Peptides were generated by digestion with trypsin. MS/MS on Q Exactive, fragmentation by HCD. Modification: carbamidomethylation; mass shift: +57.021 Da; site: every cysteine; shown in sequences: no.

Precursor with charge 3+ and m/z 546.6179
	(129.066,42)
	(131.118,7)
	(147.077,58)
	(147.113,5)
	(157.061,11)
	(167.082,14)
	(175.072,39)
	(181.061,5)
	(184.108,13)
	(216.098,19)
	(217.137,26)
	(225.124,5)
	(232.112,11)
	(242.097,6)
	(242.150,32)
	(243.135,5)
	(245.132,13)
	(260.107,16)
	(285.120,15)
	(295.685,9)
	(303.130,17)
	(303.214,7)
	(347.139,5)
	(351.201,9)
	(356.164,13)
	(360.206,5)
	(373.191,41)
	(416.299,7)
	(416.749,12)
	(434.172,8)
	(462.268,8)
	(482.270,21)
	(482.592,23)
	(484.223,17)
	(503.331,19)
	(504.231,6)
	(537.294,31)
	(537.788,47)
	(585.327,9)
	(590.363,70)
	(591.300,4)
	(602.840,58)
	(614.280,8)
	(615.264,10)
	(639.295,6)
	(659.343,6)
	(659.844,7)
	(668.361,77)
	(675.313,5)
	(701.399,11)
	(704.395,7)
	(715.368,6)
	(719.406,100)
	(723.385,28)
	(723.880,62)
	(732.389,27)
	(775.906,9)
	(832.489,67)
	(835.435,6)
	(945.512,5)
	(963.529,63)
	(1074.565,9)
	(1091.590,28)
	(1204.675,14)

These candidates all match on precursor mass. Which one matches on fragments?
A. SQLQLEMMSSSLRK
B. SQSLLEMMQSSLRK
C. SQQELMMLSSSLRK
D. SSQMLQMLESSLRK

Answer D: SSQMLQMLESSLRK. Matched b and y ions by option: 9 for A, 10 for B, 8 for C and 22 for D.

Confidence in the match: 99%
Fragment matches:
a2+ 147.077
y1+ 147.113
b2-H2O+ 157.061
b2+ 175.072
SQ internal 216.098
ML-CO internal 217.137
LE-H2O internal 225.124
QM-CO internal 232.112
LQ internal 242.150
LE internal 243.135
ML internal 245.132
QM internal 260.107
b3-H2O+ 285.120
y5++ 295.685
b3+ 303.130
y2+ 303.214
SQM internal 347.139
y6-H2O++ 351.201
y6++ 360.206
QML internal 373.191
y3+ 416.299
y7++ 416.749
b4+ 434.172
y8++ 482.270
y4+ 503.331
MLQM internal 504.231
y9-H2O++ 537.294
y9-NH3++ 537.788
y5+ 590.363
y10++ 602.840
y11-NH3++ 659.844
y11++ 668.361
b6+ 675.313
y6-H2O+ 701.399
y6+ 719.406
y12-H2O++ 723.385
y12-NH3++ 723.880
y12++ 732.389
y13++ 775.906
y7+ 832.489
y8-H2O+ 945.512
y8+ 963.529
y9-NH3+ 1074.565
y9+ 1091.590
y10+ 1204.675